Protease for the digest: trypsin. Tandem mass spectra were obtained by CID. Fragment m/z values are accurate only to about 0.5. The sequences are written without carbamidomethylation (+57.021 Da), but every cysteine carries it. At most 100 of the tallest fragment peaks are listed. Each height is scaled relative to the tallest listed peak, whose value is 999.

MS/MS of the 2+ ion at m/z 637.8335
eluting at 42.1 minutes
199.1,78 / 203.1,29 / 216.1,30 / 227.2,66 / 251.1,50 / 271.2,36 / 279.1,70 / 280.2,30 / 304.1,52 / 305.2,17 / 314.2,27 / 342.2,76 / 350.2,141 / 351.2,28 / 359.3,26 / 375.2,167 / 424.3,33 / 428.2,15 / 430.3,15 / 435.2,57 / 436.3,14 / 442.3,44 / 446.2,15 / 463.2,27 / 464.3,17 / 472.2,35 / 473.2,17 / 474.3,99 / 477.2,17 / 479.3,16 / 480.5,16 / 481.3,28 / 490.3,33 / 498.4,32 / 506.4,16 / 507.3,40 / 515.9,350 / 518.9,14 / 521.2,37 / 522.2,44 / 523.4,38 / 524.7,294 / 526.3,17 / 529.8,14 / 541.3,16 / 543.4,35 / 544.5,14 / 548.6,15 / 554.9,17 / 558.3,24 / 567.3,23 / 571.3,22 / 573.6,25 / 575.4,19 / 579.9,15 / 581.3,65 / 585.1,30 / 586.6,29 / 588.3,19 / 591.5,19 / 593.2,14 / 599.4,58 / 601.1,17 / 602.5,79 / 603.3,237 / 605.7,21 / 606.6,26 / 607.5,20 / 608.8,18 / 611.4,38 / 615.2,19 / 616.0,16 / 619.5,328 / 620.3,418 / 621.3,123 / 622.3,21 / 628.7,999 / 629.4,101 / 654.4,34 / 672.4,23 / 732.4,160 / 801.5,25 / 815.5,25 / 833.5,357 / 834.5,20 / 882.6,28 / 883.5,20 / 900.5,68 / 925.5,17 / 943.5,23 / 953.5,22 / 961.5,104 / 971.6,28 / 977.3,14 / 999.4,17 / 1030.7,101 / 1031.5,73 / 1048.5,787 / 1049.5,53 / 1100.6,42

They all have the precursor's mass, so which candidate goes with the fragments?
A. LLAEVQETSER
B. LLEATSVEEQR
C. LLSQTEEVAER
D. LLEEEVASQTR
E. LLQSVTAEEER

Option C.

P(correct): 99%
Peak labels: [(304.1, "y2"), (375.2, "y3"), (474.3, "y4"), (603.3, "y5"), (732.4, "y6"), (833.5, "y7"), (961.5, "y8"), (481.3, "y8 2+"), (1048.5, "y9"), (524.7, "y9 2+"), (581.3, "y10 2+"), (227.2, "b2"), (314.2, "b3"), (442.3, "b4"), (543.4, "b5"), (672.4, "b6"), (801.5, "b7"), (900.5, "b8"), (971.6, "b9"), (1100.6, "b10"), (815.5, "y7-H2O"), (515.9, "y9-H2O 2+"), (424.3, "b4-H2O"), (654.4, "b6-H2O"), (953.5, "b9-H2O"), (199.1, "a2"), (628.7, "p-H2O 2+"), (544.5, "b5 13C"), (834.5, "y7 13C"), (1049.5, "y9 13C")]